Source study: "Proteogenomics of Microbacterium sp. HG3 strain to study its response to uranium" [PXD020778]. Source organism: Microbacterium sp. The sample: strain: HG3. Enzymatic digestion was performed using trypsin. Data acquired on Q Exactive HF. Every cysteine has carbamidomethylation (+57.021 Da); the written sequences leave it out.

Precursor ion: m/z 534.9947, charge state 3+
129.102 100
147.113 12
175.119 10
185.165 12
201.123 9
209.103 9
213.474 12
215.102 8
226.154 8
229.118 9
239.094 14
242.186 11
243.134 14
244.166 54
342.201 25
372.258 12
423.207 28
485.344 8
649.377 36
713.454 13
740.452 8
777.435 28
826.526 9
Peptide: RHEILQLEVLKPK - 0.99
Modified residues: none; Theoretical neutral mass: 1601.9617 Da; Intensity explained: 82%; Backbone bonds with an ion: 8 of 12; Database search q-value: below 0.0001; Neutral mass: 1601.962 Da; Order not shown by the fragments: R1-E3, E8-V9
Marked peaks:
| m/z | ion |
|---|---|
| 147.113 | y1 |
| 244.166 | y2 |
| 372.258 | y3 |
| 485.344 | y4 |
| 713.454 | y6 |
| 423.207 | b3 |
| 649.377 | b5 |
| 777.435 | b6 |
| 129.102 | y1-H2O |
| 226.154 | y2-H2O |
| 201.123 | int(EV-CO) |
| 229.118 | int(EV) |
| 242.186 | int(LK) |
| 243.134 | int(EI) |
| 342.201 | int(LEV) |